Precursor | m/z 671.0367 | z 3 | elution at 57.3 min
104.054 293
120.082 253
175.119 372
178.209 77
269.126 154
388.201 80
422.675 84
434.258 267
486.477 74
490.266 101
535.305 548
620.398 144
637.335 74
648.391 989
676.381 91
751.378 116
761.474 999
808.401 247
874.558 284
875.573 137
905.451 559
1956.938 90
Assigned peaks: [(175.119, "y1"), (490.266, "y4"), (637.335, "y5"), (751.378, "y6"), (808.401, "y7"), (905.451, "y8"), (434.258, "b1"), (535.305, "b2"), (648.391, "b3"), (761.474, "b4"), (874.558, "b5"), (620.398, "a3"), (269.126, "internal PGN"), (104.054, "imm(M)"), (120.082, "imm(F)")]
Sequence: (tmtpro)-ETILLMTPGNFLSDR
Confidence: 99%
Alternatives: n/a
Molecular formula: C83[13C]7H148N20[15N]2O27S | Error: +5.1 ppm | Protein: Sorting nexin-19 (Snx19, Q6P4T1) | Neutral mass: 2010.088 Da | Residues the ladder does not order: M6-T7, L12-D14

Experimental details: Organism: Mus musculus. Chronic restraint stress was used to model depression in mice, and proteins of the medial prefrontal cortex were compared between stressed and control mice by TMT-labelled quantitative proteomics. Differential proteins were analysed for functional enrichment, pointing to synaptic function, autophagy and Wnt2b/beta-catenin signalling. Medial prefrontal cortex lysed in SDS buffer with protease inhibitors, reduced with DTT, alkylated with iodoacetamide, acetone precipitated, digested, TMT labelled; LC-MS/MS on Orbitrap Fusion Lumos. The proteins underwent trypsin digestion. Mass spectrometer: Orbitrap Fusion Lumos.